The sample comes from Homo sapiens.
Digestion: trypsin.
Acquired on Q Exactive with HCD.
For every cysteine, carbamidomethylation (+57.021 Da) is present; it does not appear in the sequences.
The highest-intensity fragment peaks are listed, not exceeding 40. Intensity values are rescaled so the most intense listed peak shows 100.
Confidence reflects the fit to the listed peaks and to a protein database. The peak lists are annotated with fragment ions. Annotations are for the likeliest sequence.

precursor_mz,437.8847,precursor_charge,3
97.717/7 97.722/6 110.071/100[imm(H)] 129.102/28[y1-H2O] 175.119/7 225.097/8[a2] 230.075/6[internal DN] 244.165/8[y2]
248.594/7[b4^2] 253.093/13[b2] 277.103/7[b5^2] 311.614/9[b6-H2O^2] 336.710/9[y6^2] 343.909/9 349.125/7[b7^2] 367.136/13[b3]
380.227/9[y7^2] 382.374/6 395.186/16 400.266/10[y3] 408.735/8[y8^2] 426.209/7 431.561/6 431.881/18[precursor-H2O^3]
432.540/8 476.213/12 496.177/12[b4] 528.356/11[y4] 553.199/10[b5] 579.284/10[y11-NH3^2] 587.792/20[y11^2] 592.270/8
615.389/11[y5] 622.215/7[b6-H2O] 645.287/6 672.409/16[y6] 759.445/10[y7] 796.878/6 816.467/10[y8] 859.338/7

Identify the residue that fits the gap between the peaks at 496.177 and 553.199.
Observed 57.022, residue mass 57.021, matched to glycine (G).

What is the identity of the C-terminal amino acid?
K = lysine.

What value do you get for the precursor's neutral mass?
1310.632 Da, calculated as (m/z − 1.00728) × 3.

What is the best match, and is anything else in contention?
HDNEGSGSKRPK - very strong

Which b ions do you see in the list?
b2, b3, b4, b5 and b7.

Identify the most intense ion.
Ion imm(H) is the peak at m/z 110.071: the immonium ion of histidine.

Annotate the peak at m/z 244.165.
The ion y2 accounts for m/z 244.165: the last 2 residues (PK), charge 1+.

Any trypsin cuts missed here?
No cut occurred after K9, so the count is 1.